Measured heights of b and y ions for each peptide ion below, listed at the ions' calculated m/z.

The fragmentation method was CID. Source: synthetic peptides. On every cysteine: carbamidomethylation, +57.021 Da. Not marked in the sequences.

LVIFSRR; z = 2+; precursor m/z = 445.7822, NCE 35
175.119[43.9] [y1+]
213.160[61.5] [b2+]
283.164[7.7] [y4++]
326.244[15.4] [b3+]
331.220[16.5] [y2+]
339.706[82.4] [y5++]
358.726[5.5] [b6++]
389.240[36.3] [y6++]
418.252[100.0] [y3+]
473.312[1.1] [b4+]
565.320[37.4] [y4+]
678.405[49.4] [y5+]
716.445[41.7] [b6+]
777.473[3.3] [y6+]

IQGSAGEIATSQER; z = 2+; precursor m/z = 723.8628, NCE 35
242.150[14.0] [b2+]
299.171[6.0] [b3+]
304.162[5.0] [y2+]
386.203[4.0] [b4+]
402.714[1.0] [y7++]
432.220[11.0] [y3+]
457.241[7.0] [b5+]
495.746[2.0] [y9++]
514.262[4.0] [b6+]
519.252[41.0] [y4+]
603.291[4.0] [y12++]
620.300[57.0] [y5+]
643.305[16.0] [b7+]
667.321[24.0] [y13++]
691.337[92.0] [y6+]
756.389[23.0] [b8+]
804.421[60.0] [y7+]
827.426[17.0] [b9+]
928.473[8.0] [b10+]
933.464[16.0] [y8+]
990.485[70.0] [y9+]
1015.505[2.0] [b11+]
1061.522[28.0] [y10+]
1143.564[3.0] [b12+]
1148.554[12.0] [y11+]
1205.576[100.0] [y12+]
1272.607[3.0] [b13+]

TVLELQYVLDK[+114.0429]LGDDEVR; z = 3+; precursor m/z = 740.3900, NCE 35
274.187[2.0] [y2+]
314.207[3.0] [b3+]
402.198[1.0] [y7++]
403.230[2.0] [y3+]
443.250[3.0] [b4+]
518.257[7.0] [y4+]
523.267[6.0] [y8++]
556.334[4.0] [b5+]
580.781[12.0] [y9++]
633.284[10.0] [y5+]
637.323[15.0] [y10++]
684.393[6.0] [b6+]
686.857[8.0] [y11++]
690.305[31.0] [y6+]
708.890[7.0] [b11++]
765.432[2.0] [b12++]
768.389[18.0] [y12++]
793.943[2.0] [b13++]
803.389[9.0] [y7+]
832.418[20.0] [y13++]
847.456[3.0] [b7+]
851.457[3.0] [b14++]
888.960[23.0] [y14++]
908.970[1.0] [b15++]
946.524[7.0] [b8+]
953.481[52.0] [y15++]
973.491[2.0] [b16++]
1010.023[100.0] [y16++]
1023.026[1.0] [b17++]
1045.527[3.0] [y8+]
1059.609[4.0] [b9+]
1160.554[2.0] [y9+]
1174.635[1.0] [b10+]
1273.638[2.0] [y10+]

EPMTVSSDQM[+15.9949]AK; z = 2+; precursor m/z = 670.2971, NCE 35
218.150[1.0] [y2+]
365.185[2.0] [y3+]
441.205[10.0] [y8++]
491.729[2.0] [y9++]
493.244[3.0] [y4+]
557.249[9.0] [y10++]
558.259[3.0] [b5+]
605.776[1.0] [y11++]
608.271[7.0] [y5+]
695.303[15.0] [y6+]
782.335[100.0] [y7+]
881.403[15.0] [y8+]
982.451[6.0] [y9+]